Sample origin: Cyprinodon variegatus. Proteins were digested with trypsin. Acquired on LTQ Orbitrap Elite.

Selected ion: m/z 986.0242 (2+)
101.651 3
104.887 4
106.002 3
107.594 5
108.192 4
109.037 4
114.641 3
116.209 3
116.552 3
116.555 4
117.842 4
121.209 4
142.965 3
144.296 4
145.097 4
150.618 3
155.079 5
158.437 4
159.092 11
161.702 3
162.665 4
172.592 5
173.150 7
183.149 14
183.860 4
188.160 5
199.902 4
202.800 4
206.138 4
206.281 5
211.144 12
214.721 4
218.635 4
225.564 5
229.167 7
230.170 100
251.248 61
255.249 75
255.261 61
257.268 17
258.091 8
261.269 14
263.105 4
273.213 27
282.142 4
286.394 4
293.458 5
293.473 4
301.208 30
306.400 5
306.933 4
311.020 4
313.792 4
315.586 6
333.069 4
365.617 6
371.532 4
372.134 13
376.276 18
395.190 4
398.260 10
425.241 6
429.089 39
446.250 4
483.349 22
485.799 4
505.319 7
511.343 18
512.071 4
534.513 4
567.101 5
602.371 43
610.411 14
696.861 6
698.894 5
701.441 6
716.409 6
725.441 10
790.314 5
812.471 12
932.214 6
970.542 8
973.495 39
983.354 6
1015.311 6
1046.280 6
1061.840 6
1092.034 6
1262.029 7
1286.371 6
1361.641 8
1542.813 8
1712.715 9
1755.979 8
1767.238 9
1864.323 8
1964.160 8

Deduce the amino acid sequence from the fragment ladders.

At charge 2+, a precursor m/z of 986.0242 gives a neutral mass of 1970.034 Da.

The y series goes from the C-terminus, and its starting value is water plus a proton (19.018):
y1 376.276: +357.258 = K(+229.16)
y2 505.319: +129.043 = E
y3 602.371: +97.052 = P
y4 716.409: +114.038 = N
y6 973.495: +257.086 = a gap, perhaps C(+57.02) + P, or E + Q
y(n) 1361.641: +388.146 = an unassigned stretch
Whole peptide (MH+) minus the last y ion: 609.40 = an unassigned stretch

With a proton (1.007) as the starting point, the b ladder from the N-terminus reads:
b1 301.208: +300.201 = A with the terminal +229.16
b2 398.260: +97.052 = P
b3 511.343: +113.083 = L/I
b4 610.411: +99.068 = V
b5 725.441: +115.030 = a mass that would fit D
b6 812.471: +87.030 = S

Across the two ladders, b 812.471 to the complement of y 973.495: 186.08 = W

Result: (+229.16)-APLV(115.030 Da)SW(257.086 Da)NPEK(+229.16), incomplete where a mass is shown. L = Leu or Ile.

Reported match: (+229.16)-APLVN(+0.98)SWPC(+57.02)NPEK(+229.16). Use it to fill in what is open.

- N(+0.98): calculated 115.027, observed 115.030
- PC(+57.02): calculated 257.083, observed 257.086
Peptide mass: 1970.034 Da (calculated).

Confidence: near certain, 99%
What each peak is: y1 at 376.276, y2 at 505.319, y3 at 602.371, y4 at 716.409, y6 at 973.495, y9 at 1361.641, b1 at 301.208, b2 at 398.260, b3 at 511.343, b4 at 610.411, b5 at 725.441, b6 at 812.471, a1 at 273.213, a3 at 483.349, PC(+57.02)N internal at 372.134, PLVN(+0.98) internal at 425.241, imm W at 159.092, intact tag at 230.170